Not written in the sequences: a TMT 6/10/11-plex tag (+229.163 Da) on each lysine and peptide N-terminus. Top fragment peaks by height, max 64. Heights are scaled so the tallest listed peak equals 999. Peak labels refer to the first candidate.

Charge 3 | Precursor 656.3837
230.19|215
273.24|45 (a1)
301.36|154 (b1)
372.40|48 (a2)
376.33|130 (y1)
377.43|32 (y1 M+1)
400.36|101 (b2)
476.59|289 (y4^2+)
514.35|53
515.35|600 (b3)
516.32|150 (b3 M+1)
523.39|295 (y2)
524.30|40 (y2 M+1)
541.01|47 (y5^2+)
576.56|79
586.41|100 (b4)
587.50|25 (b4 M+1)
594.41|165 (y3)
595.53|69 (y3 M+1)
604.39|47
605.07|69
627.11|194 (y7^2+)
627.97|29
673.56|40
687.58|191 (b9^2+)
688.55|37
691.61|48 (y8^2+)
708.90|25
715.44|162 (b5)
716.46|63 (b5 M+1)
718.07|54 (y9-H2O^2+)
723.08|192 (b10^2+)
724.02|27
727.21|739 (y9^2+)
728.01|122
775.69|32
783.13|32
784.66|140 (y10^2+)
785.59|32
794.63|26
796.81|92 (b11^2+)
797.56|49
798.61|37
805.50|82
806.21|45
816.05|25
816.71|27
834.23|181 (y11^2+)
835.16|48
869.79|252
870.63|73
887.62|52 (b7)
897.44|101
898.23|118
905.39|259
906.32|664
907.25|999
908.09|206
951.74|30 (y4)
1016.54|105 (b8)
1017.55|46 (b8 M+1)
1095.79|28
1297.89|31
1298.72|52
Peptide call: AVDAETAEKAFK (99%)
Mods: only the fixed ones
Chemical formula: C80[13C]12H150N17[15N]3O26
Calculated mass: 1966.1344 Da
Precursor error: -2.6 ppm
Cleavages seen: 10 of 11
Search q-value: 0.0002

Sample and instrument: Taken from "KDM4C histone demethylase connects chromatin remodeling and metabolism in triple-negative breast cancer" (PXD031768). The sample analysed here came from Homo sapiens. Sample conditions: extract: KDM4C chromatin immunoprecipitation (RIME). The proteins were cleaved with trypsin. MS/MS on LTQ Orbitrap Velos, fragmentation by CID. Fragment m/z values are accurate only to about 0.5.